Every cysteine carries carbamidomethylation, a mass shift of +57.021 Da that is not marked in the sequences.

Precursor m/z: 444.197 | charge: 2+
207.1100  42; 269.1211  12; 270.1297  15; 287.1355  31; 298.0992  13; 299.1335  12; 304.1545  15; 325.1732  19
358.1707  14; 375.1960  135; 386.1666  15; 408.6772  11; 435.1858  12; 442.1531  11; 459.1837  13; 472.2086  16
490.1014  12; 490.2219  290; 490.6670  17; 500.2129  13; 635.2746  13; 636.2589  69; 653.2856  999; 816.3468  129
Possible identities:
1. AYYDAER (confidence 0.99)
Chemical formula: C39H54N10O14
Monoisotopic mass: 886.3821 Da
Matched intensity: 91%
Protein: Portal protein (11, Q9B0B0)
Location: 32-38
Observed mass: 886.379 Da
Order not shown by the fragments: A5-R7
Peak identities:
375.1960  y3
490.2219  y4
653.2856  y5
816.3468  y6
408.6772  y6++
287.1355  y2-NH3
358.1707  y3-NH3
472.2086  y4-H2O
635.2746  y5-H2O
636.2589  y5-NH3
207.1100  a2
435.1858  prec-H2O++

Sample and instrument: The sample derives from Mycobacterium phage Bxb1. The protease used was trypsin. Tandem mass spectra were obtained on timsTOF Pro 2.